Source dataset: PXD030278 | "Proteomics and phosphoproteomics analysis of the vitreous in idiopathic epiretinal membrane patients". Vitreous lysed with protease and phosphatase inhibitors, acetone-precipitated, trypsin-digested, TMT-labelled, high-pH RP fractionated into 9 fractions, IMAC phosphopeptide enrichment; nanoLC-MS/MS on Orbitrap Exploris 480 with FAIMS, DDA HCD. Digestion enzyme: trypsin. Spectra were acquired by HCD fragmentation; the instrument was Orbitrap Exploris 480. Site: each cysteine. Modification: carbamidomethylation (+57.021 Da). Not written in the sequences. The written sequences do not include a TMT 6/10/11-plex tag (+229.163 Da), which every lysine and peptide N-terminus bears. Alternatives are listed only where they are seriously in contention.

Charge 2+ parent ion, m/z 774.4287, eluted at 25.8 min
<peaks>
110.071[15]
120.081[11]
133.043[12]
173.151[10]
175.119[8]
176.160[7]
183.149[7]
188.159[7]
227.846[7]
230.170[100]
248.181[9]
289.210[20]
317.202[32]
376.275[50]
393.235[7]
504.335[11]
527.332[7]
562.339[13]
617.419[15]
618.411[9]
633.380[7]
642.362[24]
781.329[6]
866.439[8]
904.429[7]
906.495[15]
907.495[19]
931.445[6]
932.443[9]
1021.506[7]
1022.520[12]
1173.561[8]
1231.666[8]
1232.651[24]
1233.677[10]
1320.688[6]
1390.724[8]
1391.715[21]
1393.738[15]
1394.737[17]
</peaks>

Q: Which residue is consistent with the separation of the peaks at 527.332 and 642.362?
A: The two peaks differ by 115.030; this matches aspartate (D), residue mass 115.027.

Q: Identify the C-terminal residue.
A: It is lysine (K).

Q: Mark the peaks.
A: Imm-C(cam) at 133.043, intact tag at 230.170, a1 at 289.210, b1 at 317.202, y1 at 376.275, y2 at 504.335, b3 at 527.332, y3 at 617.419, b4 at 642.362, y5 at 906.495, b6 at 931.445, y6 at 1021.506, y8 at 1231.666

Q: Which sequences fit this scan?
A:
1. SPIDCELQK (99%)

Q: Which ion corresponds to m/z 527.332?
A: The ion b3 gives the peak at m/z 527.332; it corresponds to the first 3 residues (SPI), charge 1+.

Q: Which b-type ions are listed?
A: b1, b3, b4 and b6.

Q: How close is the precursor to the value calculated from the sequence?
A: The computed m/z is 774.4288; the error is therefore -0.1 ppm.